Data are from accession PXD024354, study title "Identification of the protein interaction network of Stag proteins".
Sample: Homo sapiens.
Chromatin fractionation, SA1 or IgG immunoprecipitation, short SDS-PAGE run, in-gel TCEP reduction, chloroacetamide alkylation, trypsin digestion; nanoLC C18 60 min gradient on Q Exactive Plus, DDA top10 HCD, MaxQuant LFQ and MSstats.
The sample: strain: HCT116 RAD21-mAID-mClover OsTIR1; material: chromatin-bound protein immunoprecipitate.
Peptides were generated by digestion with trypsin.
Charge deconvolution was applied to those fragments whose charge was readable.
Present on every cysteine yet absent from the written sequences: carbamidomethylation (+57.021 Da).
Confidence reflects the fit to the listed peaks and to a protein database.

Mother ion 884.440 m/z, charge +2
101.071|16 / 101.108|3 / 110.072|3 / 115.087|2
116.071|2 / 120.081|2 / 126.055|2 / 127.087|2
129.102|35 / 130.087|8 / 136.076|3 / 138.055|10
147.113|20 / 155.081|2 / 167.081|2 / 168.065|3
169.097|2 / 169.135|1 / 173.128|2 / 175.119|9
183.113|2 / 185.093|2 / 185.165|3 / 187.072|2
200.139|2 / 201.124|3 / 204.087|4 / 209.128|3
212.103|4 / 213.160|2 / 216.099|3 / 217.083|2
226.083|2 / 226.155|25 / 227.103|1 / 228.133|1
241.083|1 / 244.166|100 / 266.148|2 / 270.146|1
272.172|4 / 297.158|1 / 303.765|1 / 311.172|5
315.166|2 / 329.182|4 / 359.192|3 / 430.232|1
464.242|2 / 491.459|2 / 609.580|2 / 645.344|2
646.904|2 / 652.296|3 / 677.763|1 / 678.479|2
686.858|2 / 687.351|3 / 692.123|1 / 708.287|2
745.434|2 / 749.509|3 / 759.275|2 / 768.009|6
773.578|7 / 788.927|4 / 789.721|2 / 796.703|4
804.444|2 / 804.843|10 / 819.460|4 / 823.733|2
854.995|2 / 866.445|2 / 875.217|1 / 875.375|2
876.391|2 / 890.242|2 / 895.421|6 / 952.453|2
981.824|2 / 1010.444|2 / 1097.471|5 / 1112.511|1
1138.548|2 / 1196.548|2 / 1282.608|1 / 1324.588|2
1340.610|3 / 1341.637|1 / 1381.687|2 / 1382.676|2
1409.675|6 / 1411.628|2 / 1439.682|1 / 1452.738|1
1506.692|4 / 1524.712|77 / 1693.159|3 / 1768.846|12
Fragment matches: {"147.113": "y1", "244.166": "y2", "359.192": "y3", "1439.682": "y14", "201.124": "b2", "329.182": "b3", "652.296": "b6", "1409.675": "b14", "1524.712": "b15", "129.102": "y1-H2O", "130.087": "y1-NH3", "226.155": "y2-H2O", "183.113": "b2-H2O", "311.172": "b3-H2O", "1506.692": "b15-H2O", "173.128": "a2", "1381.687": "a14", "200.139": "internal QV-CO", "216.099": "internal SQ", "228.133": "internal QV", "297.158": "internal SQV-H2O", "315.166": "internal SQV", "101.071": "Q immonium", "101.108": "K immonium"}
Peptide: LSQVSDSVSGQTVVDPK with a sodium ion in place of a proton (+21.982 Da) (unlocalised) [0.40]